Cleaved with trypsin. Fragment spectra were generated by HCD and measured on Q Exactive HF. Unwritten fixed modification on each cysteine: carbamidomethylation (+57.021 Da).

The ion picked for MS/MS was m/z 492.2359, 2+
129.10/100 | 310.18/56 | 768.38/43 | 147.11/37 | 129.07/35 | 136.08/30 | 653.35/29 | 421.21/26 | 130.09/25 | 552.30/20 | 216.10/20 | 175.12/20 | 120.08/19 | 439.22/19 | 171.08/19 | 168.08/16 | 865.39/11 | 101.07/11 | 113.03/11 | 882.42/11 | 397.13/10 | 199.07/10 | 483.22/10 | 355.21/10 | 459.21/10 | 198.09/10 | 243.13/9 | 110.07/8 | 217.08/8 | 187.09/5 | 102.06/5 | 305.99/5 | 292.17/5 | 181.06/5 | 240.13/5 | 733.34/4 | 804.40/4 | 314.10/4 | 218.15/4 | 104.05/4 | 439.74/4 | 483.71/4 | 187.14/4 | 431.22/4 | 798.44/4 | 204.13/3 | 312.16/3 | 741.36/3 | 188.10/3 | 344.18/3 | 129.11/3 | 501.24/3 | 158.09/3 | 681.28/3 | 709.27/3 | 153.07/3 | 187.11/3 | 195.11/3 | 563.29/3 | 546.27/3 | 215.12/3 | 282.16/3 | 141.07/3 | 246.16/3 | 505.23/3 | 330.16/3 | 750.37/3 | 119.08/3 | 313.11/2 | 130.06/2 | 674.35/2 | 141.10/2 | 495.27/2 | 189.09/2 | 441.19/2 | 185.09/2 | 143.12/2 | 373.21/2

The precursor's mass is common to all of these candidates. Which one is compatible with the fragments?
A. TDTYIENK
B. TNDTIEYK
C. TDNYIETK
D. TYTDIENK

Selected: B, TNDTIEYK. Matching the b and y ions to the spectrum gives 3 for A, 8 for B, 4 for C and 2 for D.

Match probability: 99%
Assigned peaks:
  129.10 y_1-18
  310.18 y_2
  768.38 y_6
  147.11 y_1
  136.08 Y immonium
  653.35 y_5
  421.21 y_3-18
  130.09 y_1-17
  552.30 y_4
  216.10 b_2
  439.22 y_3
  865.39 y_7-17
  882.42 y_7
  199.07 b_2-17
  459.21 internal DTIE
  198.09 b_2-18
  243.13 internal IE
  217.08 internal DT
  102.06 E immonium
  292.17 y_2-18
  314.10 b_3-17
  188.10 a_2
  344.18 internal TIE
  750.37 y_6-18
  313.11 b_3-18
  189.09 internal DT-28